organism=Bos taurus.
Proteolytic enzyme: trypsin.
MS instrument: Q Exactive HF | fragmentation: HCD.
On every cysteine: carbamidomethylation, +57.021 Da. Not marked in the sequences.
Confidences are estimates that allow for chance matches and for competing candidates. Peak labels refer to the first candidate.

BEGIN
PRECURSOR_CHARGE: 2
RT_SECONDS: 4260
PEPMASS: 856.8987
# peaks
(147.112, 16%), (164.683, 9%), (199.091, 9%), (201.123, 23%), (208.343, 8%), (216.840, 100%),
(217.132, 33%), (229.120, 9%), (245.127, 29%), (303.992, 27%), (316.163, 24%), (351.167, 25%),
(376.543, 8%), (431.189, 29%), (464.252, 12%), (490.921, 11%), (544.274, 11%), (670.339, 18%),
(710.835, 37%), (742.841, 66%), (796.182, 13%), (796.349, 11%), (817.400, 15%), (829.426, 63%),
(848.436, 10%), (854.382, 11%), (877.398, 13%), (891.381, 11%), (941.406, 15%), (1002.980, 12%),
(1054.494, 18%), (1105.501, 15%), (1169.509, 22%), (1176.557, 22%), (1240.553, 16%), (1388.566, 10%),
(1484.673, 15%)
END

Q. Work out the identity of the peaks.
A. 742.841: y13++ | 431.189: int PFAD | 351.167: y3 | 316.163: int PFA | 201.123: a2 | 1176.557: y11-CH4SO | 1169.509: y10 | 1054.494: y9 | 1240.553: y11 | 147.112: y1 | 941.406: y8 | 1484.673: y13 | 464.252: y4 | 544.274: b5 | 854.382: y7 | 229.120: b2

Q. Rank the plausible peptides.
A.
1. EVPFADLSNM(ox)EIGM(ox)K (prob. 99%)

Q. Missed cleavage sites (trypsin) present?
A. Count: 0.